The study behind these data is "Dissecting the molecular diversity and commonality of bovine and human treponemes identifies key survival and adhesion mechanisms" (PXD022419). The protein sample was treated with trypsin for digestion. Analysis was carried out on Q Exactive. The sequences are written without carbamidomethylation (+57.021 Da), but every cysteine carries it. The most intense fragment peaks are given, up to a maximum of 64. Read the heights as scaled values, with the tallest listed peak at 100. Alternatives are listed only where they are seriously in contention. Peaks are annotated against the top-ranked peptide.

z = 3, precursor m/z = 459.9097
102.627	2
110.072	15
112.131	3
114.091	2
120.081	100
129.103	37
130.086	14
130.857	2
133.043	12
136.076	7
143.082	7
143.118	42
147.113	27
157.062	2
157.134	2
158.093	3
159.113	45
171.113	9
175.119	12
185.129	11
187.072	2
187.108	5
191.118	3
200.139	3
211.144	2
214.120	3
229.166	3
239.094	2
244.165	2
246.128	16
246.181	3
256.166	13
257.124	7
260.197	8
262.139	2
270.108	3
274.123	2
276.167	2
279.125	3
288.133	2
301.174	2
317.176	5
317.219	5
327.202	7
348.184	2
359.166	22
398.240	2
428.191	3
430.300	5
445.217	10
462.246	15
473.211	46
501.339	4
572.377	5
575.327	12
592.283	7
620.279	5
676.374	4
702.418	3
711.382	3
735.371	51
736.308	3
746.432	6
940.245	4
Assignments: [(120.08, "immonium F"), (129.10, "y1-H2O"), (130.09, "y1-NH3"), (143.08, "int. AA"), (143.12, "int. AV-CO"), (147.11, "y1"), (157.13, "int. AL-CO"), (159.11, "y3²⁺"), (171.11, "int. AV"), (185.13, "int. AL"), (187.07, "int. DA"), (214.12, "int. AAA"), (246.18, "y2"), (256.17, "int. AAL"), (317.22, "y3"), (327.20, "int. AAAL"), (359.17, "b3"), (430.30, "y4"), (445.22, "a4"), (473.21, "b4"), (501.34, "y5"), (572.38, "y6"), (592.28, "a5"), (620.28, "b5")]
Shortlist: {"RSDNFDAAALAVK": "99%"}
Mods: none
Formula: C59H96N18O20
Error: +1.8 ppm
Cleavages seen: 9 of 12
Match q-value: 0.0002
Observed mass: 1376.707 Da
Stretches of unproven order: R1-D3, D6-A7